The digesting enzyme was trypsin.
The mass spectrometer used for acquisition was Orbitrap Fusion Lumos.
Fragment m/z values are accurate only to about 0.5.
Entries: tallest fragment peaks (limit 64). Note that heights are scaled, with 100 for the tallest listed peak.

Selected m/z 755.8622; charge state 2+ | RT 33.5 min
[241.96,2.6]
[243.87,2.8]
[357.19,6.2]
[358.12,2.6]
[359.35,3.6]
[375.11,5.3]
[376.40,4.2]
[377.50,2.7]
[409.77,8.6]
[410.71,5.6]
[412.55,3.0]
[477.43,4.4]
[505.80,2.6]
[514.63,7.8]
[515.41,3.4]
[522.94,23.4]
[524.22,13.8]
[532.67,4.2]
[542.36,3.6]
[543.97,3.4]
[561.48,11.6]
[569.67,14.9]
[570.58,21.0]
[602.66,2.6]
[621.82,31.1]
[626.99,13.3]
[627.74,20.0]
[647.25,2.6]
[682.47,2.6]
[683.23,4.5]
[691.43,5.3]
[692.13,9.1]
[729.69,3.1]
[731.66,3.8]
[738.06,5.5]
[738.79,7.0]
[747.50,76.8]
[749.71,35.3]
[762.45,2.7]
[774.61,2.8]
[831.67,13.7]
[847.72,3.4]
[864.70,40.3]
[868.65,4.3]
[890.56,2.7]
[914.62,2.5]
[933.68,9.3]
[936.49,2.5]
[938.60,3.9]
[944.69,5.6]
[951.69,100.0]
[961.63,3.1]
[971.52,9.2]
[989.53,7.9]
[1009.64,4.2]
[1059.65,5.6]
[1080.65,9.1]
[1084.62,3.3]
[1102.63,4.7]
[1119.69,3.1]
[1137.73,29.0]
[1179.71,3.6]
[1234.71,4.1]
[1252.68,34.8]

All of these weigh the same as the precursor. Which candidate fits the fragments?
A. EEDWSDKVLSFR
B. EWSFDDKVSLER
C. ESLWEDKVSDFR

Choice A (EEDWSDKVLSFR). The b and y ions that match come to 15 for A, 3 for B and 3 for C.

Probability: 99%
Fragment assignments:
mz,ion
951.69,y8
864.70,y7
749.71,y6
1252.68,y10
621.82,y5
1137.73,y9
569.67,y9^2
626.99,y10^2
933.68,y8-H2O
971.52,b8-H2O
989.53,b8
1102.63,b9
1234.71,y10-H2O
731.66,y6-H2O
542.36,b4-H2O
1084.62,b9-H2O
1119.69,y9-H2O
762.45,b6
890.56,b7
647.25,b5